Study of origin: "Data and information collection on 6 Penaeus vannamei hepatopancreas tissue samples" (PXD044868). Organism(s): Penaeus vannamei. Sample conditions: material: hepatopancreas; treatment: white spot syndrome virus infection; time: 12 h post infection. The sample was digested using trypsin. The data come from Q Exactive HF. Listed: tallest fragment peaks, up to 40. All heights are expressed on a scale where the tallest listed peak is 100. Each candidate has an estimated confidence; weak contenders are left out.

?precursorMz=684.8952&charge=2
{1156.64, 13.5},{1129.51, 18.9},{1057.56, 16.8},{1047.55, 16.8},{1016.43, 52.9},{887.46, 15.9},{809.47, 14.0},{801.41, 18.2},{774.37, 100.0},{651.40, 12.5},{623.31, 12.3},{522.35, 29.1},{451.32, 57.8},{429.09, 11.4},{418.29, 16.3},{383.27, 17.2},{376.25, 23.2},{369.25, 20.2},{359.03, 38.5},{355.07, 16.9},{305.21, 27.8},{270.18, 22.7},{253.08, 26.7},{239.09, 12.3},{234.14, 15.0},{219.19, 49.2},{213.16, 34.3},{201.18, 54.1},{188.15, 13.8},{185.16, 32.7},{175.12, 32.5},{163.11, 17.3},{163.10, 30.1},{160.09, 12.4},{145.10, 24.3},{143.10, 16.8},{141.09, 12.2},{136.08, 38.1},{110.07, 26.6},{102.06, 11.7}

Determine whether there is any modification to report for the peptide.
No, there is none to report.

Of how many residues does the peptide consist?
Peptide length = 13 residues.

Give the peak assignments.
175.12 (y1+ +R), 774.37 (y7+), 887.46 (y8+ +I), 1057.56 (y10+ +GL), 1156.64 (y11+ +V), 213.16 (b2+ +IV), 369.25 (b4+ +VG), 185.16 (a2+), 270.18 (internal VGL), 383.27 (internal VGLI), 102.06 (imm E)

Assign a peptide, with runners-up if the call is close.
IVVGLIPGTTENR
Assignment confidence: 99%

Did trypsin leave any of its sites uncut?
It has none.

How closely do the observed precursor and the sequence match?
The calculated m/z equals 684.8959; accordingly, the error equals -1.0 ppm.

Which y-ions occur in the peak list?
y1, y7, y8, y10 and y11.

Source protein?
GPI inositol-deacylase (C7M84_022710, A0A3R7PVS9), residues 766 to 778.